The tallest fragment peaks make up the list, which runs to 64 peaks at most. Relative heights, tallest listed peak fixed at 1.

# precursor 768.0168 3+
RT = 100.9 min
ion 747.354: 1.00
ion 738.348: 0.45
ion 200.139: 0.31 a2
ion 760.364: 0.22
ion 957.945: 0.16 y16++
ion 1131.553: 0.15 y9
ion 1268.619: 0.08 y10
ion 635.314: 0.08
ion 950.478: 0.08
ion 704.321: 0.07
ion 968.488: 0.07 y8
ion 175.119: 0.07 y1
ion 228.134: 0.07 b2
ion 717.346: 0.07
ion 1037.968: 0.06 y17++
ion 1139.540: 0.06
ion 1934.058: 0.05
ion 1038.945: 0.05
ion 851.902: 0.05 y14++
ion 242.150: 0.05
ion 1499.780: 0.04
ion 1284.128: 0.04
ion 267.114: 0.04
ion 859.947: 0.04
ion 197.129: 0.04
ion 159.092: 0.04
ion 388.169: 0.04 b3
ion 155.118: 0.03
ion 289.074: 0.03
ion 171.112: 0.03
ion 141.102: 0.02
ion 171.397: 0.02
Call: NIC(cam)PDGDYVHYQGQYVFAR (90%)
Formula: C103H144N28O31S
Mass error: +0.6 ppm
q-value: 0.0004
Organism: Bdellovibrio bacteriovorus
Order not shown by the fragments: N1-I2, P4-D5, G6-V9, Q12-A18

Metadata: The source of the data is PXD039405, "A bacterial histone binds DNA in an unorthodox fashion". Sample conditions: organism: Bdellovibrio bacteriovorus; material: cells; extract: whole cell extract; method: Q Exactive, HCD, 120 min gradient. Digestion protease: trypsin. Peptide fragmentation: HCD.